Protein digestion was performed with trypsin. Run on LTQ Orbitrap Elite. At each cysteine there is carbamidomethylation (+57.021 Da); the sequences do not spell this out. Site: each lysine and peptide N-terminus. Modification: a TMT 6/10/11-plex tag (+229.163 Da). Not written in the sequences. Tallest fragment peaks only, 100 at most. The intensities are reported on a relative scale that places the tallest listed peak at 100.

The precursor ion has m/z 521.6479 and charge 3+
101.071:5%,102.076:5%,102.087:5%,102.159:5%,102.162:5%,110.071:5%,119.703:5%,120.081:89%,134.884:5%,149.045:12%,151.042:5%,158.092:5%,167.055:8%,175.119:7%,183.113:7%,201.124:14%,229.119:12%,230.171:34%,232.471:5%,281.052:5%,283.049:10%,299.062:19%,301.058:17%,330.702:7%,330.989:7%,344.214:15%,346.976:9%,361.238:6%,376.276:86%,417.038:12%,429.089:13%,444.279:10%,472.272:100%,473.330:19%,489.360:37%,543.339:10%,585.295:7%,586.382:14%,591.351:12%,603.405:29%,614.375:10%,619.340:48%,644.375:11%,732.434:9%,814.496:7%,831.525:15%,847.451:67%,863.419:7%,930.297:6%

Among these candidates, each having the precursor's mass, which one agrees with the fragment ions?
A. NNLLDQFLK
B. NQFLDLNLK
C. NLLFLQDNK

(B)

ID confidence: 99%
Ions assigned:
376.276,y1 +K
489.360,y2 +L
603.405,y3 +N
344.214,b1 +N
472.272,b2 +Q
619.340,b3 +F
847.451,b5 +LD
586.382,y3-17
444.279,a2
591.351,a3
201.124,internal LD-28
229.119,internal LD
101.071,Q immonium
120.081,F immonium
230.171,tag ion